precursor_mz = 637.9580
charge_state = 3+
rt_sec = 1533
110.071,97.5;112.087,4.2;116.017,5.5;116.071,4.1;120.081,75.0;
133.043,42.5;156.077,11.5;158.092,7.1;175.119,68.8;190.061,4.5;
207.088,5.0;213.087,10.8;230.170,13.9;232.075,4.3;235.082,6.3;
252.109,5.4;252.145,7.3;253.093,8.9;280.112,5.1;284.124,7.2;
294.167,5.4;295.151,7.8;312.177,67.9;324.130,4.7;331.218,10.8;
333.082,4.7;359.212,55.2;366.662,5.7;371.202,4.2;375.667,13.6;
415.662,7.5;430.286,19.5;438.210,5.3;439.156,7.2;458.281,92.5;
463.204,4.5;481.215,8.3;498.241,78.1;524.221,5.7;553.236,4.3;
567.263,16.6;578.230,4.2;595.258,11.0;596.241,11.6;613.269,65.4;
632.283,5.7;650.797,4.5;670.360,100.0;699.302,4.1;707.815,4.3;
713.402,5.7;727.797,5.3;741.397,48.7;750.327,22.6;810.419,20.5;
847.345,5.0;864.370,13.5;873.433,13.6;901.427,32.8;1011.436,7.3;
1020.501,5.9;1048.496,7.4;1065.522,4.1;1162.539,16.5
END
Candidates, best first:
1. [TMT6plex]-EVPDAC[Carbamidomethyl]FNHN[Deamidated]GEHR, 99%
Calculated mass: 1910.8532 Da
Precursor error: -0.6 ppm
Explained intensity: 89%
Bond coverage: 11 of 13
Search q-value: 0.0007
Protein: Thrombospondin-1 (Thbs1, A0A0G2JV24)
Position in protein: 595-608
Protein's organism: Rattus norvegicus
Stretches of unproven order: P3-D4, G11-E12
Ions assigned: [(110.071, "imm(H)"), (112.087, "imm(R-17)"), (120.081, "imm(F)"), (133.043, "imm(C(cam))"), (158.092, "y1-17"), (175.119, "y1"), (213.087, "int PD"), (230.170, "intact tag"), (232.075, "int AC[Carbamidomethyl]"), (252.109, "int NH"), (253.093, "int HN[Deamidated]"), (284.124, "int PDA"), (294.167, "y2-18"), (295.151, "y2-17"), (312.177, "y2"), (324.130, "int GEH"), (331.218, "a1"), (359.212, "b1"), (366.662, "y6-18^2"), (375.667, "y6^2"), (430.286, "a2"), (439.156, "int HN[Deamidated]GE"), (458.281, "b2"), (481.215, "y4-17"), (498.241, "y4"), (595.258, "y5-18"), (596.241, "y5-17"), (613.269, "y5"), (632.283, "prec-17^3"), (670.360, "b4"), (699.302, "b10-17^2"), (707.815, "b10^2"), (713.402, "a5"), (727.797, "y12^2"), (741.397, "b5"), (750.327, "y6"), (847.345, "y7-17"), (864.370, "y7"), (873.433, "a6"), (901.427, "b6"), (1011.436, "y8"), (1020.501, "a7"), (1048.496, "b7"), (1162.539, "b8")]

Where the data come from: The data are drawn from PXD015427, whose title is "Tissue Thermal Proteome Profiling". Sample origin: Rattus norvegicus. The digesting enzyme was trypsin. Fragmentation by HCD; spectra measured on Q Exactive.